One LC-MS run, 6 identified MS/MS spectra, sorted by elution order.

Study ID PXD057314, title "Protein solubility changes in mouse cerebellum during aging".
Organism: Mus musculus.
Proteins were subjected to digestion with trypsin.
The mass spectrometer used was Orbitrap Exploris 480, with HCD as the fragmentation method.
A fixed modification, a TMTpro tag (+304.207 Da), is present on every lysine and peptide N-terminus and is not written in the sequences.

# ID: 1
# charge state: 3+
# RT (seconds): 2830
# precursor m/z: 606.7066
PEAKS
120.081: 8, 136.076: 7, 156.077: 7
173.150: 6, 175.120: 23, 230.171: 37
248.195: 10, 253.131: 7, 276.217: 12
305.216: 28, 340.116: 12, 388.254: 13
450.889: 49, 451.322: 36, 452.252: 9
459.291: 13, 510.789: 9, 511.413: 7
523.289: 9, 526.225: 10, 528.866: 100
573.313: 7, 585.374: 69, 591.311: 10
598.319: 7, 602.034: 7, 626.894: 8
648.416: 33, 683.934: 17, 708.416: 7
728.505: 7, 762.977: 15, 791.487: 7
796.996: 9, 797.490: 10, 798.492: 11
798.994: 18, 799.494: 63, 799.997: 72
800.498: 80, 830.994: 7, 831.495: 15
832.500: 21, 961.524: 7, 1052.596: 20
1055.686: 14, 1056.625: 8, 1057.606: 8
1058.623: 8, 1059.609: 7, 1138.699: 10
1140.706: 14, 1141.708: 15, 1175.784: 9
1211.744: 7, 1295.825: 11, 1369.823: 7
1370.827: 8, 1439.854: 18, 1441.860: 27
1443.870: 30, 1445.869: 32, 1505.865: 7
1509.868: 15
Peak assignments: 305.216: intact tag, 451.322: y1, 452.252: b1, 459.291: b2-CH4SO, 523.289: b2, 585.374: parent-CH4SO+++, 648.416: y6++, 683.934: y7++, 1295.825: y6
Rank 1: M[Oxidation]APSVEKK
Conf.: fairly high, 90%

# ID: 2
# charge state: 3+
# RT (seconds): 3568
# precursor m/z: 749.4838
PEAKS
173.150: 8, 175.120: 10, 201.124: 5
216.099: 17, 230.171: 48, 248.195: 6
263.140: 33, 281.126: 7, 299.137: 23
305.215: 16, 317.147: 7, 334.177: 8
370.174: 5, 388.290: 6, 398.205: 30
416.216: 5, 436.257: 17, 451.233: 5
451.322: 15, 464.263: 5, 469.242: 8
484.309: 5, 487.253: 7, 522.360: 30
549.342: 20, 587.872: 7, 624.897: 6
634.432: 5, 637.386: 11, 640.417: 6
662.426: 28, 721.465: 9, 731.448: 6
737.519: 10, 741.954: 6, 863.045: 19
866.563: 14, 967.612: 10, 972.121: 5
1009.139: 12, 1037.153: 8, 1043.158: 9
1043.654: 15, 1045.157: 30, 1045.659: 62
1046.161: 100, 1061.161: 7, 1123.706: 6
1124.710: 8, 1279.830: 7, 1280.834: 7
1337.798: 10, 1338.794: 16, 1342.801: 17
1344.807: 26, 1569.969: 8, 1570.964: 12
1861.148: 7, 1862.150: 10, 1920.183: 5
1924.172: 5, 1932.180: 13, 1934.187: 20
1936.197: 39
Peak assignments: 305.215: intact tag, 451.322: y1, 484.309: b3++, 522.360: y2, 637.386: y3, 640.417: y6++, 737.519: b1, 863.045: b7++, 866.563: b2, 967.612: b3, 1279.830: y6, 1280.834: y6 iso1
Rank 1: KETPLKDAK
Conf.: fairly high, 90%

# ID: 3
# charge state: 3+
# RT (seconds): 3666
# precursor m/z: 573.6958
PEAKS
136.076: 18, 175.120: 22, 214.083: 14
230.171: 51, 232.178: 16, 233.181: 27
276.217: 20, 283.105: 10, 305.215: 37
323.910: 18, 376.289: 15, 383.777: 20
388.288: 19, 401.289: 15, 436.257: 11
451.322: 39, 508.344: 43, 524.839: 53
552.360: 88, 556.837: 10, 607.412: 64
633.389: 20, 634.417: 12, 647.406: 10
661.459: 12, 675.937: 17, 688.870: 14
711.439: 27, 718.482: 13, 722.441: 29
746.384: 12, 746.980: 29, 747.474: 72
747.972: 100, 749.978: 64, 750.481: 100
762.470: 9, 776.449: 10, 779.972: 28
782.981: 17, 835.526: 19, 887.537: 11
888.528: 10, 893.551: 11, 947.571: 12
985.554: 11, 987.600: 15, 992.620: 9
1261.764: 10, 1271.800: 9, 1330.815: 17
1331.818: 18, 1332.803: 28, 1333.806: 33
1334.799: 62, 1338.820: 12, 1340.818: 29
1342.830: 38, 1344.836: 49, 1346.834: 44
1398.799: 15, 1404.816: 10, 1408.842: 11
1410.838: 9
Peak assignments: 305.215: intact tag, 451.322: y1, 508.344: y2, 552.360: parent-CH4SO+++, 556.837: b4++, 607.412: y3, 634.417: y6++, 722.441: y4, 835.526: y5
Rank 1: M[Oxidation]KLDVGK
Conf.: fairly high, 90%

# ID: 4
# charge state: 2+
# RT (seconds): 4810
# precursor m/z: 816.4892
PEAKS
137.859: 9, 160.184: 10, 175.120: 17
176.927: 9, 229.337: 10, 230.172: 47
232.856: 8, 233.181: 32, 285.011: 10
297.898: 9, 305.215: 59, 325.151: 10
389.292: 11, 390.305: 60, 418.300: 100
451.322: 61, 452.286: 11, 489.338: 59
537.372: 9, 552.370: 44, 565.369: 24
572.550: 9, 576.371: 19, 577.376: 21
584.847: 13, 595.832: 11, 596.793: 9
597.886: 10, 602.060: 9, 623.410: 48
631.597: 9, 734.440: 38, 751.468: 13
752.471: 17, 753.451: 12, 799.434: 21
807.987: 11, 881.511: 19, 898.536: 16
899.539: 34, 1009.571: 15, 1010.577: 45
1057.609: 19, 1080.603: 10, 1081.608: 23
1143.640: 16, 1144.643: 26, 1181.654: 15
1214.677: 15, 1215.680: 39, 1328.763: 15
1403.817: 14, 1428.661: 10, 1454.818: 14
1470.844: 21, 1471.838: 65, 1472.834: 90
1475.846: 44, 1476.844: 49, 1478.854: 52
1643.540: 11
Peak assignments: 305.215: intact tag, 390.305: a1, 418.300: b1, 451.322: y1, 489.338: b2, 552.370: y2, 576.371: b3, 623.410: y3, 734.440: b5, 751.468: y4, 881.511: b6, 898.536: y5, 1009.571: b7, 1080.603: b8, 1143.640: y8, 1181.654: b9, 1214.677: y9
Rank 1: IASGTFQATK
Conf.: high, 99%

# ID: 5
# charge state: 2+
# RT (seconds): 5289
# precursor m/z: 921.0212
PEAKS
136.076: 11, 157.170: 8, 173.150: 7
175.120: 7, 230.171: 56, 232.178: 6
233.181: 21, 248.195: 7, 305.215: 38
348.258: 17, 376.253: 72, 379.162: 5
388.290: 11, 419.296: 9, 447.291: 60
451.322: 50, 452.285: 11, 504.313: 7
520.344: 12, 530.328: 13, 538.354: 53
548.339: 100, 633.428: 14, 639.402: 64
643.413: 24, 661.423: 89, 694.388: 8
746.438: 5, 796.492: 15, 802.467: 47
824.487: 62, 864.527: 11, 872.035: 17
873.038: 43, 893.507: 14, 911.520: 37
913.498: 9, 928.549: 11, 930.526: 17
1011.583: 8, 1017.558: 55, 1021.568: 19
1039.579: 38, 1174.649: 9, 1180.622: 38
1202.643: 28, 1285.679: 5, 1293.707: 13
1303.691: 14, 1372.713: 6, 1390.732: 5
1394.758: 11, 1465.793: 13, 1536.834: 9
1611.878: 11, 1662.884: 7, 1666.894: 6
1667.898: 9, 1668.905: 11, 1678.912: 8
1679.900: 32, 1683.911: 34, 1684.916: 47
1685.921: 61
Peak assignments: 136.076: immonium Y, 305.215: intact tag, 348.258: a1, 376.253: b1, 379.162: internal YSQ, 419.296: a2, 447.291: b2, 451.322: y1, 520.344: a3, 530.328: b3-H2O, 538.354: y2, 548.339: b3, 633.428: a4, 639.402: y3, 643.413: b4-H2O, 661.423: b4, 796.492: a5, 802.467: y4, 824.487: b5, 893.507: b6-H2O, 911.520: b6, 913.498: y5-NH3, 930.526: y5, 1011.583: a7, 1017.558: y6, 1021.568: b7-H2O, 1039.579: b7, 1174.649: a8, 1180.622: y7, 1202.643: b8, 1285.679: b9-H2O, 1293.707: y8, 1303.691: b9, 1372.713: b10-H2O, 1390.732: b10, 1394.758: y9, 1465.793: y10
Rank 1: AATLYSQYTSK
Conf.: high, 99%

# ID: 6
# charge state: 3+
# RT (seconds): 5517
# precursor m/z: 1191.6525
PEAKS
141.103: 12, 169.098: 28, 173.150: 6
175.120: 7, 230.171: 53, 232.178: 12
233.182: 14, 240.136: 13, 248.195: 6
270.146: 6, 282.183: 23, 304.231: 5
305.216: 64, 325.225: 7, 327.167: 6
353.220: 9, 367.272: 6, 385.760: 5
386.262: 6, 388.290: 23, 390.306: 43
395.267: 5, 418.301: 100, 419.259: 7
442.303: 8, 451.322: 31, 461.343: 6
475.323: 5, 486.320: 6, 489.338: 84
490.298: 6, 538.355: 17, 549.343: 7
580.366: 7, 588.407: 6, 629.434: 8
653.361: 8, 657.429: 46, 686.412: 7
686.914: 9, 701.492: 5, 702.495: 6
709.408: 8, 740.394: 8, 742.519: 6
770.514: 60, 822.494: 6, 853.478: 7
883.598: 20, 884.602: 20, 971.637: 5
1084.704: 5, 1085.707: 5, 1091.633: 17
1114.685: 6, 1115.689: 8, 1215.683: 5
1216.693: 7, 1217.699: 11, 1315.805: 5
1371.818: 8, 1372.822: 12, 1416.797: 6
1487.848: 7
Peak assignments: 305.216: intact tag, 419.259: b1, 451.322: y1, 490.298: b2, 580.366: y2, 653.361: b3, 709.408: y3, 740.394: b4, 822.494: y4, 853.478: b5, 1091.633: y7, 1416.797: y10
Rank 1: NAYSIFFDEKFSVPLDPTALEEK
Conf.: fairly high, 90%